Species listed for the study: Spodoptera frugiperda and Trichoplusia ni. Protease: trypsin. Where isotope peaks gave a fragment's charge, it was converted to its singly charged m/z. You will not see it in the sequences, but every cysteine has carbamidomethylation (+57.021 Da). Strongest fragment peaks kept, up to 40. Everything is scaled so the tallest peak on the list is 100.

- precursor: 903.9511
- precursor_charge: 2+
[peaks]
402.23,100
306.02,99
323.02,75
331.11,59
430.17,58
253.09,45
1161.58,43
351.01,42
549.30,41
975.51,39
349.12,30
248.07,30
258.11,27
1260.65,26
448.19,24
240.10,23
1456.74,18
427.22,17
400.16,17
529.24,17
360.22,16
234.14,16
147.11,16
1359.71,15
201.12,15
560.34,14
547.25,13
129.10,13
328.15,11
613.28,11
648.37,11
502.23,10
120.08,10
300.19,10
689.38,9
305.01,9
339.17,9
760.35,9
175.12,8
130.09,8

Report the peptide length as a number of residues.
Number of residues: 17.

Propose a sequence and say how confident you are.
{"SCTVVVGEPTEVFPASK": "99%"}

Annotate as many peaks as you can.
Imm-F (120.08), y1-H2O (129.10), y1-NH3 (130.09), y1 (147.11), int(TV) (201.12), y2 (234.14), b2 (248.07), int(TVV) (300.19), int(EPT) (328.15), b3-H2O (331.11), b3 (349.12), y4 (402.23), int(PTEV) (427.22), b4-H2O (430.17), b4 (448.19), b5-H2O (529.24), b5 (547.25), y5 (549.30), y6 (648.37), y9 (975.51), y11 (1161.58), y12 (1260.65), y13 (1359.71)

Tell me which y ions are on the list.
y1, y2, y4, y5, y6, y9, y11, y12 and y13.

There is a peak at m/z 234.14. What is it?
m/z 234.14 = y2; the last 2 residues (SK), charge 1+.

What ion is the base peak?
m/z: 402.23 | Ion: y4 | Description: the last 4 residues (PASK), charge 1+

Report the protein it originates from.
Tenascin-like protein (LOC118263566, A0A9R0E8I2, Spodoptera frugiperda), residues 276 to 292 (shared; other genes: 1).